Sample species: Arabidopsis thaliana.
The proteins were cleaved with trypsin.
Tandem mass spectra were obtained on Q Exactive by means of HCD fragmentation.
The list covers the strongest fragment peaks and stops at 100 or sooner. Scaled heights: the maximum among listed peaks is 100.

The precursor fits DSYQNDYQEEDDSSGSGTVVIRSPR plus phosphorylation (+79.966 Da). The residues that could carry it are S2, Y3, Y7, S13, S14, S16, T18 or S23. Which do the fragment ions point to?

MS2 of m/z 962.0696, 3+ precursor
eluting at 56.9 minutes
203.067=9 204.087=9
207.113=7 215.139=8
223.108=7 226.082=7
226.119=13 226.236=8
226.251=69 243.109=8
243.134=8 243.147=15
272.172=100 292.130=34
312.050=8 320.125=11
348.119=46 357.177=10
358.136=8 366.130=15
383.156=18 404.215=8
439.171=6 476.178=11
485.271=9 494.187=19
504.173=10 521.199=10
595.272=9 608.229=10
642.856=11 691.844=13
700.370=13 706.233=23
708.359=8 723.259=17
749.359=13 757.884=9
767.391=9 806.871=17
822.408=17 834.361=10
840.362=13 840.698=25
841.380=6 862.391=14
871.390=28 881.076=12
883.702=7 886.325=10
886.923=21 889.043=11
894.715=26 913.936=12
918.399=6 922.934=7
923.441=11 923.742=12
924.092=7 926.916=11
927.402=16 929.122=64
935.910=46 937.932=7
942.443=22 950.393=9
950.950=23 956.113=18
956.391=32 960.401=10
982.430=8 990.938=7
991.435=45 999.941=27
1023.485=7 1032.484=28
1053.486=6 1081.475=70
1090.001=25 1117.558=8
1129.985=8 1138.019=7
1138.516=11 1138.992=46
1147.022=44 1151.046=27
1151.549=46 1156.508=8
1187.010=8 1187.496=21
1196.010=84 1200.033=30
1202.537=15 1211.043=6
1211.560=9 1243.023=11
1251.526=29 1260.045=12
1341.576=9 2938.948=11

site: S23 | peptide: DSYQNDYQEEDDSSGSGTVVIRS[+79.9663]PR. The ion evidence from y6++ at 404.215, y4+ at 595.272 and y5+ at 708.359 matches a modified S23 and not a modification on T18. Modification at S23 explains y6++ at 404.215, y4+ at 595.272 and y5+ at 708.359; modification at S16 does not. The assignment to S23 agrees with y6++ at 404.215, y4+ at 595.272 and y5+ at 708.359, while the assignment to S14 does not.

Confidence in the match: near certain, 99%
Fragment annotation: {"272.172": "y2+ +PR", "439.171": "y3+ +S[+79.9663]", "595.272": "y4+ +R", "708.359": "y5+ +I", "404.215": "y6++ +V", "691.844": "y13++", "749.359": "y14++ +D", "806.871": "y15++ +D", "871.390": "y16++ +E", "935.910": "y17++ +E", "999.941": "y18++ +Q", "1081.475": "y19++ +Y", "1138.992": "y20++ +D", "1196.010": "y21++ +N", "1260.045": "y22++ +Q", "840.362": "y22+++", "1341.576": "y23++ +Y", "894.715": "y23+++", "203.067": "b2+ +DS", "366.130": "b3+ +Y", "494.187": "b4+ +Q", "608.229": "b5+ +N", "723.259": "b6+ +D", "886.325": "b7+ +Y", "642.856": "y13-H3PO4++", "700.370": "y14-H3PO4++", "757.884": "y15-H3PO4++", "822.408": "y16-H3PO4++", "862.391": "y16-H2O++", "886.923": "y17-H3PO4++", "926.916": "y17-H2O++", "927.402": "y17-NH3++", "950.950": "y18-H3PO4++", "990.938": "y18-H2O++", "991.435": "y18-NH3++", "1032.484": "y19-H3PO4++", "1090.001": "y20-H3PO4++", "1129.985": "y20-H2O++", "1147.022": "y21-H3PO4++", "1187.010": "y21-H2O++", "1187.496": "y21-NH3++", "1211.043": "y22-H3PO4++", "1251.526": "y22-NH3++", "348.119": "b3-H2O+", "476.178": "b4-H2O+", "706.233": "b6-NH3+", "956.391": "prec-NH3+++", "243.109": "internal-QN", "292.130": "internal-YQ", "358.136": "internal-QND", "521.199": "internal-YQND", "840.698": "y22+++ M+1"}